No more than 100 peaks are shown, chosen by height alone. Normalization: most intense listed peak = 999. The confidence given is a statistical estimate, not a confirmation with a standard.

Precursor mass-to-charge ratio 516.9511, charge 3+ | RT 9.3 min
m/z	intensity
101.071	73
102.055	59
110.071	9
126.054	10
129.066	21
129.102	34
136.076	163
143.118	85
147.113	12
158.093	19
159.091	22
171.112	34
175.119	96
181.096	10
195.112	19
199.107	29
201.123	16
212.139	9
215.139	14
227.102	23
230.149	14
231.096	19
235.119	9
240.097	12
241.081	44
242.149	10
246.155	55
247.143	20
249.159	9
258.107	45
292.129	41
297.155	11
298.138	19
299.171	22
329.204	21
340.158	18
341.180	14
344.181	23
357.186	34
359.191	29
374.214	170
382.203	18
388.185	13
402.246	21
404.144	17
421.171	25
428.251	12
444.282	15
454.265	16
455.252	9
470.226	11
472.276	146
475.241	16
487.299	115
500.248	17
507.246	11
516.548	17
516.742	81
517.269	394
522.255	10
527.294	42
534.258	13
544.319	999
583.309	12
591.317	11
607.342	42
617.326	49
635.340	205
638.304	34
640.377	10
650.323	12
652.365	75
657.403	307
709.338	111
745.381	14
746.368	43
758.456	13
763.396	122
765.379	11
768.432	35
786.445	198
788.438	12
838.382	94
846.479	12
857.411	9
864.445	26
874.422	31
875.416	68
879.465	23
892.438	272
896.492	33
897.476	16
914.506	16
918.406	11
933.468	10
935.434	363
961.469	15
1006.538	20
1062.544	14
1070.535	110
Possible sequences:
1) KTELYQELGLQAR | 99%
Mods: none
Formula: C68H113N19O22
Calculated monoisotopic mass: 1547.8308 Da
Intensity explained: 67%
Backbone bonds with an ion: 11 of 12
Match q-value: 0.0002
Neutral mass: 1547.831 Da
Residues the ladder does not order: K1-T2
Peaks accounted for: {"101.071": "Imm-Q", "102.055": "Imm-E", "136.076": "Imm-Y", "143.118": "internal-LG-CO", "158.093": "y1-NH3", "171.112": "internal-LG", "175.119": "y1", "212.139": "b2-H2O", "230.149": "b2", "231.096": "internal-TE", "240.097": "internal-QE-H2O", "242.149": "internal-LQ", "246.155": "y2", "258.107": "internal-QE", "292.129": "internal-YQ", "299.171": "internal-GLQ", "329.204": "y6^2+", "341.180": "b3-H2O", "344.181": "internal-TEL", "357.186": "y3-NH3", "359.191": "b3", "374.214": "y3", "382.203": "b6^2+", "421.171": "internal-YQE", "444.282": "a4", "454.265": "b4-H2O", "455.252": "b4-NH3", "472.276": "b4", "487.299": "y4", "507.246": "internal-TELY", "527.294": "y5-NH3", "534.258": "internal-ELYQ", "544.319": "y5", "607.342": "a5", "617.326": "b5-H2O", "635.340": "b5", "640.377": "y6-NH3", "657.403": "y6", "745.381": "b6-H2O", "746.368": "b6-NH3", "763.396": "b6", "768.432": "y7-H2O", "786.445": "y7", "864.445": "a7", "874.422": "b7-H2O", "875.416": "b7-NH3", "892.438": "b7", "896.492": "y8-H2O", "897.476": "y8-NH3", "914.506": "y8", "1062.544": "b9"}

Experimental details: The protease here was trypsin. Acquired on Orbitrap Fusion Lumos.